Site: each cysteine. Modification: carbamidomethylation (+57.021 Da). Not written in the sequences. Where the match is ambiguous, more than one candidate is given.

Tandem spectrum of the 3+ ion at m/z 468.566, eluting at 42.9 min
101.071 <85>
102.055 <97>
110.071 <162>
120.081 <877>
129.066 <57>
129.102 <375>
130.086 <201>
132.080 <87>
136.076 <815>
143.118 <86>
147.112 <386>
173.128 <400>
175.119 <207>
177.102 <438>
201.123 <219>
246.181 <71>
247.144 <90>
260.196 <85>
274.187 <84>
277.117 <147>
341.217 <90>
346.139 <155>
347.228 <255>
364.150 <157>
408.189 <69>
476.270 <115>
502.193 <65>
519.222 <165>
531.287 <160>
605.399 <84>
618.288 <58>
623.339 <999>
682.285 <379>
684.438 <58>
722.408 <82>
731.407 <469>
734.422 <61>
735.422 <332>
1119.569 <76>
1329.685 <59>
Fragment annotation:
y1 +K: 147.112
y2 +L: 260.196
y3 +S: 347.228
y4 +E: 476.270
y5 +F: 623.339
y6 +V: 722.408
b4: 519.222
b5 +Y: 682.285
y1-H2O: 129.102
y1-NH3: 130.086
b4-NH3: 502.193
b5-CH4SO: 618.288
int. SL-CO: 173.128
int. SL: 201.123
int. VF: 247.144
int. FE: 277.117
int. FES-H2O: 346.139
int. FES: 364.150
immonium Q: 101.071
immonium E: 102.055
immonium F: 120.081
immonium Y: 136.076
Best match: KM[Oxidation]DQYVFESLK (very high, 99%)
Molecular formula: C63H98N14O20S | Calculated mass: 1402.6803 Da | Bond coverage: 7 of 10 | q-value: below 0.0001 | Measured neutral mass: 1402.676 Da | Order taken from the database: K1-Q4

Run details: The sample is from Schistosoma mansoni. Sample conditions: material: esophageal fragment of adult worm; time: adult, 45 days after mouse infection. Digest: trypsin. The mass spectrometer was Q Exactive HF.